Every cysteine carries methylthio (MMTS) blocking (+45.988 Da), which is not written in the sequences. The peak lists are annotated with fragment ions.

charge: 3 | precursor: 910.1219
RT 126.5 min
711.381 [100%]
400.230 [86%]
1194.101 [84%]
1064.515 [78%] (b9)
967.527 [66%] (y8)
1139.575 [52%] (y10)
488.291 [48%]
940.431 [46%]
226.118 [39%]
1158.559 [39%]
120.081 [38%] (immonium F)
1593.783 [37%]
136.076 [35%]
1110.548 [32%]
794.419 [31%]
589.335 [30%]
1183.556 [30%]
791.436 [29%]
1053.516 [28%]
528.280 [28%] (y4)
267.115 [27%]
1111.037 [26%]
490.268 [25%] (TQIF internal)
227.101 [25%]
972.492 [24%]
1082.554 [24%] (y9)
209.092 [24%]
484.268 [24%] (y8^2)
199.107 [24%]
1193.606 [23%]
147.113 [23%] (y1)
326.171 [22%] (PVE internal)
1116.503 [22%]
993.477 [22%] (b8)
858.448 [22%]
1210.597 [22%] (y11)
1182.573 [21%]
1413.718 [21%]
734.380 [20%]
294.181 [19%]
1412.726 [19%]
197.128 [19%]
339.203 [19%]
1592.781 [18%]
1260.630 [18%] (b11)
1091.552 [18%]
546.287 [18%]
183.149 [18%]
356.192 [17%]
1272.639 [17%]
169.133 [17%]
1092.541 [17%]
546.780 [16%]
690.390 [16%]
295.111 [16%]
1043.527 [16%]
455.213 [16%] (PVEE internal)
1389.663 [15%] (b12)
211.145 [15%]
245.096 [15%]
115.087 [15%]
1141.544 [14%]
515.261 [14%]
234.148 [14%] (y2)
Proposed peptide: DNDVLLHWAPVEEAGDPTQIFFSK
Probability: 90%
Modifications: none
Calculated mass: 2727.3180 Da
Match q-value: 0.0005
Protein: TBC1 domain family member 17 (Tbc1d17, A6JAS9)
Location: 41-64
Observed mass: 2727.344 Da
Stretches of unproven order: D1-W8, P10-V11, P17-I20

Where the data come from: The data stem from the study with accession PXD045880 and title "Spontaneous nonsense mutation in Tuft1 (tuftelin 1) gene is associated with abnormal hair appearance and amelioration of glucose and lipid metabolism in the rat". The origin of the sample is Rattus norvegicus. Conditions of this sample: strain: BXH6 recombinant inbred; material: liver; genotype: Tuft1 nonsense mutant. Protease for the digest: trypsin. The mass spectrometer used was Orbitrap Exploris 480, with HCD as the fragmentation method.